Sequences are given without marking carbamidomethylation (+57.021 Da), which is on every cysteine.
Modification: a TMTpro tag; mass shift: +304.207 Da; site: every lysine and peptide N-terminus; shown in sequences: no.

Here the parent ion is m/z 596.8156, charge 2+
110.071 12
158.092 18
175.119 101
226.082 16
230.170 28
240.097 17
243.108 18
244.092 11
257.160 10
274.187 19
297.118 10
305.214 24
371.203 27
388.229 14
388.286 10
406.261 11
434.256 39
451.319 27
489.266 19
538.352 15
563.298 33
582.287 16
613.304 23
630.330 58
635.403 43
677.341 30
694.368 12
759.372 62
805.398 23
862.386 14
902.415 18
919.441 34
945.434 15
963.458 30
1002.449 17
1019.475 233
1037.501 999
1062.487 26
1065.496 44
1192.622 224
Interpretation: EENQNVR, 0.99
Mods: only the fixed ones
Molecular formula: C42[13C]7H82N14[15N]2O18
Calculated mass: 1191.6169 Da
Share of listed intensity explained: 32%
Bonds covered: 6 of 6
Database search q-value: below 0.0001
Protein's organism: Mus musculus
Observed mass: 1191.617 Da
Order not fixed by the main ion series: none
Peak annotations: 158.092 [y1-NH3]; 175.119 [y1]; 257.160 [y2-NH3]; 274.187 [y2]; 305.214 [intact tag]; 371.203 [y3-NH3]; 388.229 [y3]; 406.261 [a1]; 434.256 [b1]; 563.298 [b2]; 613.304 [y5-NH3]; 630.330 [y5]; 677.341 [b3]; 759.372 [y6]; 805.398 [b4]; 902.415 [b5-NH3]; 919.441 [b5]; 1192.622 [precursor]

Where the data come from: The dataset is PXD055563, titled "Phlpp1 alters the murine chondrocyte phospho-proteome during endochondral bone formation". The biological material was derived from Mus musculus. Proteolysis: trypsin. Instrument = Orbitrap Fusion Lumos.